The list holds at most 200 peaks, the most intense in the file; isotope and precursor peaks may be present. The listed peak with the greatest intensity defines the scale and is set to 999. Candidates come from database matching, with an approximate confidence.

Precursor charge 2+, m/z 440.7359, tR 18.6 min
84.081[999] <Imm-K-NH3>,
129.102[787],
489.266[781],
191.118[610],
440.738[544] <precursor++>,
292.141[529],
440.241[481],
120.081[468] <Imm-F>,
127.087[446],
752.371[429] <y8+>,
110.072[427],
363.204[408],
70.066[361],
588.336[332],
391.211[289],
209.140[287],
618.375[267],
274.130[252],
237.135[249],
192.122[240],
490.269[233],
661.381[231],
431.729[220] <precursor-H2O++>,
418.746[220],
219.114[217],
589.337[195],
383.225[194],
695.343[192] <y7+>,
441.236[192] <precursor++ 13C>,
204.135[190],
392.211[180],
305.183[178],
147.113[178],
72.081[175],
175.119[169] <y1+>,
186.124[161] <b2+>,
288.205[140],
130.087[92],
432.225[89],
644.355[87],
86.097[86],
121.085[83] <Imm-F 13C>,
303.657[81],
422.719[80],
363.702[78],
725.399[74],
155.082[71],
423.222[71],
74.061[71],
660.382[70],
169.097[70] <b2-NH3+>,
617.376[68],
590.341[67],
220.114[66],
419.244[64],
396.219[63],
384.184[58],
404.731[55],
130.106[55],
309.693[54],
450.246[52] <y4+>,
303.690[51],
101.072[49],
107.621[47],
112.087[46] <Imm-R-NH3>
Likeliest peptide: KGSSAFAGR (fairly high, 85%)
Mods: none
Elemental formula: C37H61N13O12
Theoretical neutral mass: 879.4563 Da
Precursor error: +1.1 ppm
Bonds covered: 4 of 8
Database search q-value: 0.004
Likely co-fragmented peptide: GPHVPSTGK, 2+, precursor 440.24. Ions: 147.11 y1+, 155.08 b2+, 204.14 y2+, 292.14 b3+, 305.18 y3+, 391.21 b4+, 489.27 y5+, 588.34 y6+, 725.40 y7+

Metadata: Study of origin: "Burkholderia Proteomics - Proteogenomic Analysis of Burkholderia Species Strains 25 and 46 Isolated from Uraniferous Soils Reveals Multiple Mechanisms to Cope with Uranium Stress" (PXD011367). Sample species: Burkholderia sp. H5.7(2011). Conditions of this sample: strain: SRS-46; genome: SAMN08567954; material: cells; treatment: uranyl nitrate; dose: 1000 µM uranium; time: 1 day; medium: 4 M medium with 0.04% yeast extract. Digestion of the proteins employed trypsin. Instrument of acquisition: Q Exactive.